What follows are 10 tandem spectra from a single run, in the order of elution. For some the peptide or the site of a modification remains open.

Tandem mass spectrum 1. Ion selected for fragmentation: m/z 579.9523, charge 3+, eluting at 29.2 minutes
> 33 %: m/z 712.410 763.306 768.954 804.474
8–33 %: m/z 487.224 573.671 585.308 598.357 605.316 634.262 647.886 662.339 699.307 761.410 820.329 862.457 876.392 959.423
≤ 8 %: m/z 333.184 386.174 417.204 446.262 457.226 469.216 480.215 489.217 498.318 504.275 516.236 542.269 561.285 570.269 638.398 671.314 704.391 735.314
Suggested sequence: RNDTM(+15.99)ELTVTDIE(+57.02)K, probability 40%; or RNDTM(+15.99)ELTVTDIEK(+57.02), probability 30%
Matched peaks (first sequence):
* 763.306 = b6
* 862.457 = y7
* 634.262 = b5
* 662.339 = y5
* 761.410 = y6
* 487.224 = b4
* 699.307 = b6-CH4SO
* 959.423 = b8-H2O
* 876.392 = b7
* 561.285 = y4
* 446.262 = y3
* 386.174 = b3
* 489.217 = b8++
* 735.314 = a6
* 469.216 = b4-H2O
* 480.215 = b8-H2O++

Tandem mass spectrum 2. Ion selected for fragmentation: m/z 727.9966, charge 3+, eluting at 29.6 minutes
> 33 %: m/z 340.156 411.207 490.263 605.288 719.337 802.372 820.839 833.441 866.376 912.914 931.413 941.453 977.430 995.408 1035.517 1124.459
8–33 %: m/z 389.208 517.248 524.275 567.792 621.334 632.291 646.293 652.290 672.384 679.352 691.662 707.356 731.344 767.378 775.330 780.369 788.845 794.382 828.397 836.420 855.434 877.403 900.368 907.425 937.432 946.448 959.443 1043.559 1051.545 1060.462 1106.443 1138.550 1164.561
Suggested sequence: EVEAIKD(+14.02)C(+57.02)VEEM(+15.99)NDTVDR, probability 50%; or EVEAIK(+14.02)DC(+57.02)VEEM(+15.99)NDTVDR, probability 40%
Matched peaks (first sequence):
* 719.337 = y6
* 941.453 = b8-H2O
* 1124.459 = y9
* 490.263 = y4
* 820.839 = y13++
* 977.430 = y16++
* 866.376 = y7
* 340.156 = b3-H2O
* 912.914 = y15++
* 931.413 = y8-CH4SO
* 605.288 = y5
* 802.372 = y7-CH4SO
* 995.408 = y8
* 877.403 = y14++
* 1060.462 = y9-CH4SO
* 389.208 = y3
* 788.845 = y13-CH4SO++
* 524.275 = b5-H2O
* 1106.443 = y9-H2O
* 517.248 = int. KD(+14.02)C(+57.02)V
* 959.443 = b8

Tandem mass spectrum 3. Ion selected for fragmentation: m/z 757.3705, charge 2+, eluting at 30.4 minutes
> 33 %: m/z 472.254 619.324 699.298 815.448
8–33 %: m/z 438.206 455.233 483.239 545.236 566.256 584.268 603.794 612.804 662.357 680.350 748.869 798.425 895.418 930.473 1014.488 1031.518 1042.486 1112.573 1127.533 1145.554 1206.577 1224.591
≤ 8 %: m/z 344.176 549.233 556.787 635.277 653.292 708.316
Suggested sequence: (+27.99)-PGSVNTDPVFPNNK, probability 25%; or PGS(+27.99)VNTDPVFPNNK, probability 15%
Matched peaks (first sequence):
* 472.254 = y4
* 815.448 = y7
* 699.298 = b7
* 619.324 = y5
* 1042.486 = b10
* 1145.554 = y10
* 455.233 = y4-NH3
* 930.473 = y8
* 895.418 = b9
* 566.256 = b6-H2O
* 1031.518 = y9
* 798.425 = y7-NH3
* 1014.488 = y9-NH3
* 584.268 = b6

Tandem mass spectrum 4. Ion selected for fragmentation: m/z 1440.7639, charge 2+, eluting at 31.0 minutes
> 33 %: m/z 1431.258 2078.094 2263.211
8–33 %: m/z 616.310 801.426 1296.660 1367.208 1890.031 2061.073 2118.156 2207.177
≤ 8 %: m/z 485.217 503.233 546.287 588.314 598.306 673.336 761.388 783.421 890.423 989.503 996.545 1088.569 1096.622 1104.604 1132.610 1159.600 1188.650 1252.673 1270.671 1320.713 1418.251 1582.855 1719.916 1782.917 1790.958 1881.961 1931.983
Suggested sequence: THTYIGKPVVTNATVHAVVESQGLNDK with an M+2 precursor, probability 99%
Calculated monoisotopic mass: 2877.4985 Da
Matched peaks:
* 2078.094 = y20
* 1431.258 = p-NH3++
* 2263.211 = y22
* 2118.156 = b20
* 1296.660 = y12
* 1890.031 = b18
* 2061.073 = y20-NH3
* 801.426 = b7
* 616.310 = b5
* 1881.961 = y18
* 1719.916 = b16
* 1782.917 = y17
* 1790.958 = b17
* 1320.713 = y25++
* 1159.600 = y11
* 761.388 = y7
* 503.233 = b4
* 1582.855 = b15
* 1088.569 = y10
* 1096.622 = b10
* 989.503 = y9
* 890.423 = y8
* 673.336 = b6
* 1188.650 = y23++
* 485.217 = b4-H2O
* 598.306 = b5-H2O
* 546.287 = y5
* 783.421 = b7-H2O
* 588.314 = a5

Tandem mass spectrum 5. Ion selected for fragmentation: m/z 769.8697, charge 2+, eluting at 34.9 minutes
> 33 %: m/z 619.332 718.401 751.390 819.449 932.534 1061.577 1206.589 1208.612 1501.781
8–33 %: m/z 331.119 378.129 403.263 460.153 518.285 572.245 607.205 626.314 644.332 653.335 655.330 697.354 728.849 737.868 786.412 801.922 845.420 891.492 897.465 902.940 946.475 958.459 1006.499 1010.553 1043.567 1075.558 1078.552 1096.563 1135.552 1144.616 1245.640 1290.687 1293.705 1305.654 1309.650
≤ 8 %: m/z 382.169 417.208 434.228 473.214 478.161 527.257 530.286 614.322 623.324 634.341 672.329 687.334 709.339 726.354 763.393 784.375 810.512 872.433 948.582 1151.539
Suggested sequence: unassigned

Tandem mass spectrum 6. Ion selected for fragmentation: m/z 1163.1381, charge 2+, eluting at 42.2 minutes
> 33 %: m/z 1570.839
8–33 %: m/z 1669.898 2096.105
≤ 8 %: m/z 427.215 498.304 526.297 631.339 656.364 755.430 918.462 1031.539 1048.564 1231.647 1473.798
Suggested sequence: TKPESIVPLETVLTADDDIIR, probability 90%
Calculated monoisotopic mass: 2324.2475 Da
Matched peaks:
* 1570.839 = y14
* 1669.898 = y15
* 2096.105 = y19
* 1048.564 = y19++
* 755.430 = b7
* 1231.647 = y11
* 1031.539 = y9
* 631.339 = y5
* 1473.798 = y13
* 498.304 = y4-H2O
* 918.462 = y8
* 656.364 = b6

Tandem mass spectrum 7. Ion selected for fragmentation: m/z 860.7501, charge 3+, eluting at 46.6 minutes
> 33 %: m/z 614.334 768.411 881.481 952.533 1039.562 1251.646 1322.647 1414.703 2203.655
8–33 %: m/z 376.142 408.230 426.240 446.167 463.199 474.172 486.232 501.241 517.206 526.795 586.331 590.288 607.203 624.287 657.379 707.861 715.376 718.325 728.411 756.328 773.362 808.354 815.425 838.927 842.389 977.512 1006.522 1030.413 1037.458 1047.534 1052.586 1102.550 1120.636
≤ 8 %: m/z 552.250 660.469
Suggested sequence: KGEWLPGLASPDYLTGSLAGDNGFD, probability 90%
Calculated monoisotopic mass: 2579.2180 Da
Organism: Arabidopsis thaliana
Matched peaks:
* 1039.562 = b10
* 614.334 = b5
* 1251.646 = b12
* 952.533 = b9
* 1414.703 = b13
* 881.481 = b8
* 768.411 = b7
* 707.861 = b13++
* 607.203 = y6-NH3
* 426.240 = int. PGLAS
* 501.241 = b4
* 590.288 = int. PDYLT
* 808.354 = y8

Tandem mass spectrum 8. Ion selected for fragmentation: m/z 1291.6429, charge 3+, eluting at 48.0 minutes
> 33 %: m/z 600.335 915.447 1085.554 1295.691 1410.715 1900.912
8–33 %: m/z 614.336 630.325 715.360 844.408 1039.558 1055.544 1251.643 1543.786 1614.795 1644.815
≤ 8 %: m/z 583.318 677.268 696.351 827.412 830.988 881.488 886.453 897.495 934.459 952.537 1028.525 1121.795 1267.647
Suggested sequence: KGEWLP(+15.99)GLASPDYLTGSLAGDNGFDPLGLAEDPENLK, probability 30%; or KGEWLPGLASP(+15.99)DYLTGSLAGDNGFDPLGLAEDPENLK, probability 5%
Matched peaks (first sequence):
* 1295.691 = y12
* 600.335 = y5
* 1900.912 = y18
* 915.447 = y8
* 1085.554 = y10
* 1410.715 = y13
* 614.336 = b5
* 1055.544 = b10
* 715.360 = y6
* 1614.795 = y15
* 844.408 = y7
* 1543.786 = b14
* 1644.815 = b15
* 1028.525 = y9
* 1267.647 = b12
* 583.318 = y5-NH3
* 897.495 = b8

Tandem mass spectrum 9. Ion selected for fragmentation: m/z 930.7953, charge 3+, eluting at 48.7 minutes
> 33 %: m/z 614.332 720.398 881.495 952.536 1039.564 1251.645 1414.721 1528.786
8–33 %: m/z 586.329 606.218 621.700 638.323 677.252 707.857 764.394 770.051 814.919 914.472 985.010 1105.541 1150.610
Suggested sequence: KGEWLPGLASPDYLTGSLAGDNGFDPL, probability 90%
Calculated monoisotopic mass: 2789.3548 Da
Organism: Arabidopsis thaliana
Matched peaks:
* 614.332 = b5
* 1039.564 = b10
* 1251.645 = b12
* 952.536 = b9
* 1414.721 = b13
* 881.495 = b8
* 814.919 = b15++
* 707.857 = b13++
* 1105.541 = y11
* 764.394 = b14++

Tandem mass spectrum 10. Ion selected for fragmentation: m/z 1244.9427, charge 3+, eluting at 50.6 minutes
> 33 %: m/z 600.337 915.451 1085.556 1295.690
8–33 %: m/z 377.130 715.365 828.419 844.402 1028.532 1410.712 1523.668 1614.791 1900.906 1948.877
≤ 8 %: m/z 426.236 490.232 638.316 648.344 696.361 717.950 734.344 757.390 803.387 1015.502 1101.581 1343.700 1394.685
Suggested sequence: GEW(+3.99)LPGLASPDYLTGSLAGDNGFDPLGLAEDPENLK, probability 35%
Matched peaks:
* 1295.690 = y12
* 600.337 = y5
* 1085.556 = y10
* 915.451 = b9
* 1614.791 = y15
* 1900.906 = y18
* 1410.712 = y13
* 715.365 = y6
* 844.402 = y7
* 1028.532 = y9
* 828.419 = b8
* 648.344 = y12++
* 426.236 = int. PGLAS
* 490.232 = b4
* 757.390 = b7

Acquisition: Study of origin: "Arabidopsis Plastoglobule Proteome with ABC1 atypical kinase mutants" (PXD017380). Organism(s): Arabidopsis thaliana. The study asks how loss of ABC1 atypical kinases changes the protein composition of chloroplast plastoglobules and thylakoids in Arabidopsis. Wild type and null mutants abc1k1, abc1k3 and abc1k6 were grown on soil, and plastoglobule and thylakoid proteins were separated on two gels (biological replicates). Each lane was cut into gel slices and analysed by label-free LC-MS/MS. Sample conditions: strain: Col-0; time: 2.5 weeks growth; medium: soil, 16 hour photoperiod. The proteins underwent trypsin digestion. Recorded on Q Exactive.